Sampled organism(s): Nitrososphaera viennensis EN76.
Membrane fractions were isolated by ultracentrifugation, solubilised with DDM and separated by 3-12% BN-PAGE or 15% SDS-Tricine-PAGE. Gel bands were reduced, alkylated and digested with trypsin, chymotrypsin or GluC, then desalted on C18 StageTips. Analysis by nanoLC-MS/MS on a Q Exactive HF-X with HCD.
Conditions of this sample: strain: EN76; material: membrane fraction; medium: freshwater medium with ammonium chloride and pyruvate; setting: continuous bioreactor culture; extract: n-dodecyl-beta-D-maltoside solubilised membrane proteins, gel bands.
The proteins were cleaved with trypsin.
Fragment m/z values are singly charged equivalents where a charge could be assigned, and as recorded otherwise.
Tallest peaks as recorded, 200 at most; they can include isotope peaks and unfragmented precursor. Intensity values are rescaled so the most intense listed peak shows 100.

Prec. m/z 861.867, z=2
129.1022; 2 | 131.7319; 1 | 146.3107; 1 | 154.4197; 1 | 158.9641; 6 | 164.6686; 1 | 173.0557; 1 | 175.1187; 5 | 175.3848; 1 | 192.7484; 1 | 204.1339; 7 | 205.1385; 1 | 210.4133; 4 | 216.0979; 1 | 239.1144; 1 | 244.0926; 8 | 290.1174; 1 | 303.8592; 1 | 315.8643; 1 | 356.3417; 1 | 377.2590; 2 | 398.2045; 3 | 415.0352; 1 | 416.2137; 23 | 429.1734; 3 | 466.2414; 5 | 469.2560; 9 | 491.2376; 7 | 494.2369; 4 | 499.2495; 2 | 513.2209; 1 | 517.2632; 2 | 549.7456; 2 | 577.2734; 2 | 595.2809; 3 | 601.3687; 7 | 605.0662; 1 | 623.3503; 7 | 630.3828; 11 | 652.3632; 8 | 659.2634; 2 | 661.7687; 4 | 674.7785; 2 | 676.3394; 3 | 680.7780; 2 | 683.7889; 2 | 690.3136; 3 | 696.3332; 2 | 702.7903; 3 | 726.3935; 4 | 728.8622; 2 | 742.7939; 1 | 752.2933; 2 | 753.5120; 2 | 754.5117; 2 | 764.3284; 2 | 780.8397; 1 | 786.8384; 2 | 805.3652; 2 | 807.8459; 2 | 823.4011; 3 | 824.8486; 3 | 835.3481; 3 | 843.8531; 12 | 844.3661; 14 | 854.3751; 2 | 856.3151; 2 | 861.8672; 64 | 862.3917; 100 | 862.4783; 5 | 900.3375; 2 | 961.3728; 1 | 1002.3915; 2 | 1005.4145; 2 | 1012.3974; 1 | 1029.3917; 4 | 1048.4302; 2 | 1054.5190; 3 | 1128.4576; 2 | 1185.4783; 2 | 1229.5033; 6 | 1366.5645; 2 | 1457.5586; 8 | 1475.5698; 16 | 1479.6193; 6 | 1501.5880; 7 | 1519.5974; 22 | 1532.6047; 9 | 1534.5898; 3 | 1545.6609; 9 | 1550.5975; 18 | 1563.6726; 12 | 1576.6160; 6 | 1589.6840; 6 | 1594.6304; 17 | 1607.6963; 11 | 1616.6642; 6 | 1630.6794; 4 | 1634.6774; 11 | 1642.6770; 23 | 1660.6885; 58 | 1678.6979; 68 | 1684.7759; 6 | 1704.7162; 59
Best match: no reliable match